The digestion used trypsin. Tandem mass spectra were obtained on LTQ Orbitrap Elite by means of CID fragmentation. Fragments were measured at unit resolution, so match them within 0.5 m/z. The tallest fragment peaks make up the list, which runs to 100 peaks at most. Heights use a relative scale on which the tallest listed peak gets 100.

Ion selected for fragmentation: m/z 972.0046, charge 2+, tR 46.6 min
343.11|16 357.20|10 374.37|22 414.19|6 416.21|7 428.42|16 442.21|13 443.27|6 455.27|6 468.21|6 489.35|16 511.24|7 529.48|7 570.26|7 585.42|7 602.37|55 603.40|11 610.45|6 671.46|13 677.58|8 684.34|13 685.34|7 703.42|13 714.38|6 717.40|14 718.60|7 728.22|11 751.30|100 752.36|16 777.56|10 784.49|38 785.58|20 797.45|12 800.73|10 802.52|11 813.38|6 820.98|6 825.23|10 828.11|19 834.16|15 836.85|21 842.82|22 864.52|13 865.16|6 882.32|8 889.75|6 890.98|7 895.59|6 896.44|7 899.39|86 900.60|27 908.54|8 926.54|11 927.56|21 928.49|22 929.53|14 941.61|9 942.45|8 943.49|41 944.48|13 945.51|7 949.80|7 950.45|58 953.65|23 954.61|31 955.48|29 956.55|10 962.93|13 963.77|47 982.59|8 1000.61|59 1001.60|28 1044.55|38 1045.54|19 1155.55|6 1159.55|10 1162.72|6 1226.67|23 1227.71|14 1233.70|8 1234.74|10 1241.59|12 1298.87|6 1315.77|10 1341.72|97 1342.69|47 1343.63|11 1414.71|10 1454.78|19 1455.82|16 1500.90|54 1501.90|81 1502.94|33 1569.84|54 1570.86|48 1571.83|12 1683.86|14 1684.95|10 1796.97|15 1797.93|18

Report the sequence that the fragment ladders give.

The neutral mass is 1941.995 Da for the 2+ precursor at m/z 972.0046.

The y series goes from the C-terminus, and its starting value is water plus a proton (19.018):
y(n) 374.37: +355.35 = an unresolved gap
y(n) 489.35: +114.98 = D
y(n) 602.37: +113.02 = L/I
y(n) 717.40: +115.03 = D
y(n) 943.49: +226.09 = a gap, perhaps E + P, or L/I + L/I
y(n) 1044.55: +101.06 = T
y(n) 1159.55: +115.00 = D
y(n) 1315.77: +156.22 = R
y(n) 1414.71: +98.94 = V
Gap between the last y ion and the whole peptide (MH+): 528.29 = an unresolved gap

b ladder as read from the N-terminus, with a proton (1.007) as the base:
b(n) 416.21: +415.20 = an unresolved gap
b(n) 529.48: +113.27 = L/I
b(n) 784.49: +255.01 = a gap, perhaps R + V
b(n) 1000.61: +216.12 = a gap, perhaps C + L/I, or D + T, or E + S
b(n) 1226.67: +226.06 = a gap, perhaps E + P, or L/I + L/I
b(n) 1341.72: +115.05 = D
b(n) 1454.78: +113.06 = L/I
b(n) 1569.84: +115.06 = D
b(n) 1683.86: +114.02 = N
b(n) 1796.97: +113.11 = L/I
Subtracting water and the last b ion from MH+: 128.02 = K/Q

Sequence with mass gaps: [415.20]LVRDT[226.06]DLDNL(K/Q). Any L could be I.

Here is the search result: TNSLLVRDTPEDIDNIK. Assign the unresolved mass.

Gap 415.20 -> TNSL (415.207)
Gap 226.06 -> PE (226.095)
The peptide's calculated mass is 1942.001 Da.

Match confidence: 90%
Ions assigned: [(374.37, "y3 +NIK"), (489.35, "y4 +D"), (602.37, "y5 +I"), (717.40, "y6 +D"), (943.49, "y8 +PE"), (1044.55, "y9 +T"), (1159.55, "y10 +D"), (1315.77, "y11 +R"), (1414.71, "y12 +V"), (820.98, "y14++ +LL"), (864.52, "y15++ +S"), (416.21, "b4"), (529.48, "b5 +L"), (784.49, "b7 +VR"), (1000.61, "b9 +DT"), (1226.67, "b11 +PE"), (1341.72, "b12 +D"), (671.46, "b12++"), (1454.78, "b13 +I"), (1569.84, "b14 +D"), (1683.86, "b15 +N"), (1796.97, "b16 +I"), (357.20, "y3-NH3"), (585.42, "y5-NH3"), (511.24, "b5-H2O"), (610.45, "b6-H2O"), (982.59, "b9-H2O"), (899.39, "b8 or b16++"), (962.93, "precursor-H2O++"), (603.40, "y5 isotope"), (718.60, "y6 isotope"), (785.58, "b7 isotope"), (944.48, "y8 isotope"), (1001.60, "b9 isotope"), (1045.54, "y9 isotope"), (1227.71, "b11 isotope"), (1342.69, "b12 isotope"), (1455.82, "b13 isotope"), (1570.86, "b14 isotope"), (1684.95, "b15 isotope"), (1797.93, "b16 isotope")]